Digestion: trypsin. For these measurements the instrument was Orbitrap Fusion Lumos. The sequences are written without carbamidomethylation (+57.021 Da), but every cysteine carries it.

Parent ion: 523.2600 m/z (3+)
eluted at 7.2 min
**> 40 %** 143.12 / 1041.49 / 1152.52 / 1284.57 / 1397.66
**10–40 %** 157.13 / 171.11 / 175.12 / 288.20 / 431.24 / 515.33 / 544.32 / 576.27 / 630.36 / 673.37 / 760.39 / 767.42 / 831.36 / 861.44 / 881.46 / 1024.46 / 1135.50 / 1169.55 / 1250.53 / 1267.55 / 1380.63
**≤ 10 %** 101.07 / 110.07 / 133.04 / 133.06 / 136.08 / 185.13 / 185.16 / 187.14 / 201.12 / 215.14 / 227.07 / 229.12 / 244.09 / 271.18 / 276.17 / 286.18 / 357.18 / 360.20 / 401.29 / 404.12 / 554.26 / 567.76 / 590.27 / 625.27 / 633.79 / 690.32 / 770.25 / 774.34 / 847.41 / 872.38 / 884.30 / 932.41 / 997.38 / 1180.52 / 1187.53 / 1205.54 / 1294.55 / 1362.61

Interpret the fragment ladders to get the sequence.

Precursor m/z 523.2600, charge 3+, neutral mass 1566.758 Da.

y series, read from the C-terminus, beginning at water plus a proton (19.018):
y1 175.12: +156.10 = R
y2 288.20: +113.08 = L/I
y3 401.29: +113.09 = L/I
y4 515.33: +114.04 = N
y5 630.36: +115.03 = D
y6 767.42: +137.06 = H
y7 881.46: +114.04 = N
y8 1041.49: +160.03 = C(+57.02)
y9 1169.55: +128.06 = Q
y10 1284.57: +115.02 = D
y11 1397.66: +113.09 = L/I
Beyond the last y ion, up to the whole peptide (MH+): 170.11 = maybe A + V, or G + L/I; order not shown

Partial sequence: [gap 170.11]LDQCNHDNLLR. L stands for leucine or isoleucine, which have the same mass.

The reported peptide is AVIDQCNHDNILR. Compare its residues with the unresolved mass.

Gap 170.11 -> AV (170.106)
Its calculated mass is 1566.757 Da, and the precursor gives 1566.758.

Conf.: 99%
Fragment annotation:
175.12	y1
288.20	y2
401.29	y3
515.33	y4
630.36	y5
767.42	y6
881.46	y7
1041.49	y8
1169.55	y9
1284.57	y10
1397.66	y11
171.11	b2
271.18	y2-NH3
1024.46	y8-NH3
1152.52	y9-NH3
576.27	y9-H2O++
1267.55	y10-NH3
633.79	y10-H2O++
1380.63	y11-NH3
690.32	y11-H2O++
143.12	a2
201.12	internal-ID-CO
229.12	internal-ID
244.09	internal-DQ
357.18	internal-IDQ
404.12	internal-DQC
101.07	immonium Q
110.07	immonium H
133.04	immonium C(cam)